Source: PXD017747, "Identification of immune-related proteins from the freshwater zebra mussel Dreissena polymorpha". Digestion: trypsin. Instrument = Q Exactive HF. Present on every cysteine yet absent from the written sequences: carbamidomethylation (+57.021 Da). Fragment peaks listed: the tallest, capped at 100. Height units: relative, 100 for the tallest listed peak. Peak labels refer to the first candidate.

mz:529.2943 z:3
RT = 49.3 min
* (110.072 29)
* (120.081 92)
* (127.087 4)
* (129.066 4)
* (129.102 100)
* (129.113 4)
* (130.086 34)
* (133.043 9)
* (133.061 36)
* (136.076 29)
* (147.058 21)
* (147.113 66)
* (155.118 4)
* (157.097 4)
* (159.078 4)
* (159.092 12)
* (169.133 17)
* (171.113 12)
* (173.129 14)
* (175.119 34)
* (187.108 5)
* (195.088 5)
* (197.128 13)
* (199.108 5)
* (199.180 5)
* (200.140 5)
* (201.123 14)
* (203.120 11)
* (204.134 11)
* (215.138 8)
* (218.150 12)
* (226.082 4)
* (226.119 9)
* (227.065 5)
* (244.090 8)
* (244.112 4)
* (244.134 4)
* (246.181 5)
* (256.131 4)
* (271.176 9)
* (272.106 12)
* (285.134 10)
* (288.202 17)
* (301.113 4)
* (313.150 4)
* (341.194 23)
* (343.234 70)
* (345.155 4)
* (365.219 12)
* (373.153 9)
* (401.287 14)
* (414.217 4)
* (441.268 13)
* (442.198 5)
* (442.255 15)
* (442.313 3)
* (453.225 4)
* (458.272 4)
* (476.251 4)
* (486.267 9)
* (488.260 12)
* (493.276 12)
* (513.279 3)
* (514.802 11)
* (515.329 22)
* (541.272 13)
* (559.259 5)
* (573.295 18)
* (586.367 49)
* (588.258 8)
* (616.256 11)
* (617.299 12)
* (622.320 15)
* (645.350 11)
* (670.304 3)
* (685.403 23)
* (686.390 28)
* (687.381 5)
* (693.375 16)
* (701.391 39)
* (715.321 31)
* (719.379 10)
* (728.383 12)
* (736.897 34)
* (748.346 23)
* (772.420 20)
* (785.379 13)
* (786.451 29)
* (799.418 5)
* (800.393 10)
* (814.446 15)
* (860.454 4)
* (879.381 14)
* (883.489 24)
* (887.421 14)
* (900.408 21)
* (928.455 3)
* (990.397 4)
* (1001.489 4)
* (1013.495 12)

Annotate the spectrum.
| m/z | ion |
|---|---|
| 175.119 | y1 +R |
| 288.202 | y2 +I |
| 401.287 | y3 +I |
| 515.329 | y4 +N |
| 586.367 | y5 +A |
| 701.391 | y6 +D |
| 693.375 | y12++ |
| 736.897 | y13++ +S |
| 201.123 | b2 +LS |
| 458.272 | b4 +TR |
| 686.390 | b6 +LD |
| 814.446 | b7 +Q |
| 271.176 | y2-NH3 |
| 728.383 | y13-NH3++ |
| 173.129 | a2 |
| 786.451 | a7 |
| 301.113 | DAN internal |
| 486.267 | TRLD internal |
| 513.279 | RLDQ internal |
| 129.113 | imm. R |

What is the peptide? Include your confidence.
LSTRLDQADANIIR, 99%

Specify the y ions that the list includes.
y1, y2, y3, y4, y5, y6, y12 and y13.

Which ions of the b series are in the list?
b2, b4, b6 and b7.

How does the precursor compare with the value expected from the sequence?
Theoretical m/z = 529.2934, thus error = +1.7 ppm.